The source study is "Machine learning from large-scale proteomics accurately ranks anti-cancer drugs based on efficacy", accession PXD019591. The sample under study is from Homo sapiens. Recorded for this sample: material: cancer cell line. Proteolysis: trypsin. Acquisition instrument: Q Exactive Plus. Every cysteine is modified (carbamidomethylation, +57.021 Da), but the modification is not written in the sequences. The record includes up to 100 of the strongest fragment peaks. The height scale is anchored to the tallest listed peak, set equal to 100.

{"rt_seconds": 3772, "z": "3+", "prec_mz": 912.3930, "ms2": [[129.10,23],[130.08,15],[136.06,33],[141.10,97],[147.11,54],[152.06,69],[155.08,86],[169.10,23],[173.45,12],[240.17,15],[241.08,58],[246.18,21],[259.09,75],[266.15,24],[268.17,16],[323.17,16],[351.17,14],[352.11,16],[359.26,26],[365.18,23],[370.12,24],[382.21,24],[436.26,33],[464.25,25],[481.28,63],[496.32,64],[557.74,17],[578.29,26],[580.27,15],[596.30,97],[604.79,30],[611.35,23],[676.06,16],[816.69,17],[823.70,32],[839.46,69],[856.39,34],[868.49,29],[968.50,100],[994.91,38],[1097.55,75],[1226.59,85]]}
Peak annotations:
ion	m/z
y1 +K	147.11
y2 +V	246.18
y3 +L	359.26
y4 +H	496.32
y5 +D	611.35
y7 +DI	839.46
y8 +E	968.50
y9 +E	1097.55
y10 +E	1226.59
y16^2+	994.91
y21^3+	823.70
y1-H2O	129.10
y1-NH3	130.08
y10-H2O^2+	604.79
b2-H3PO4	169.10
b3-H3PO4	266.15
b4-H3PO4	323.17
b5-H3PO4	436.26
internal-PG	155.08
internal-EE-H2O	241.08
internal-EE	259.09
internal-PGL	268.17
internal-PGLN	382.21
internal-PGLNV	481.28
internal-PGLNVD	596.30
Call: S[Phospho]VPGLNVDMEEEEEEEDIDHLVK, probability 99%
Chemical formula: C111H176N27O49PS | Theoretical neutral mass: 2734.1569 Da | Precursor error: +0.1 ppm | Matched intensity: 71% | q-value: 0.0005 | Source protein: Synaptotagmin-like protein 4 (SYTL4, Q96C24) | Position in protein: 296-318 | Taxon: Homo sapiens | Observed mass: 2734.157 Da